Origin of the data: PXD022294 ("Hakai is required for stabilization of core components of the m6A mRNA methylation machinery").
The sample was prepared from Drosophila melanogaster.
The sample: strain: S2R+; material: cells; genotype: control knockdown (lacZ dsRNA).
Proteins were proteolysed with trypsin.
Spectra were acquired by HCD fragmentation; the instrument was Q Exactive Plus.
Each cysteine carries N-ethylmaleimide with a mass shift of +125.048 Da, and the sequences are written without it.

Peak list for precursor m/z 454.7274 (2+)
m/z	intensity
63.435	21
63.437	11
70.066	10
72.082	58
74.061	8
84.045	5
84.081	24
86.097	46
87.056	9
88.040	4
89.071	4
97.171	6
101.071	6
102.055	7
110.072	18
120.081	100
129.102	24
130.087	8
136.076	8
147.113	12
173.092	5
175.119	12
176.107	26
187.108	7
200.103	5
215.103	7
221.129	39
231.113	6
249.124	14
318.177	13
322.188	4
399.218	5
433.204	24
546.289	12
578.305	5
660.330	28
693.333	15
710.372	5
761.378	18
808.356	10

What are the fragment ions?
147.113 y1 +K, 318.177 y3 +GN, 433.204 y4 +N[Deamidated], 546.289 y5 +L, 660.330 y6 +N, 761.378 y7 +T, 249.124 b2 +FT, 129.102 y1-18, 130.087 y1-17, 231.113 b2-18, 221.129 a2, 74.061 imm. T, 84.081 imm. K-17, 86.097 imm. L/I, 87.056 imm. N, 120.081 imm. F

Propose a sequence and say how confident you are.
FTNLN[Deamidated]GNK
Estimated confidence: firm
Next best: none in contention

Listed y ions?
y1, y3, y4, y5, y6 and y7.

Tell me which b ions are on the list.
b2.

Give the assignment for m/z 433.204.
Peak m/z 433.204 -> y4: the last 4 residues (NGNK), charge 1+.

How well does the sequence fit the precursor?
Referenced to the computed m/z of 454.7272, the error is +0.3 ppm.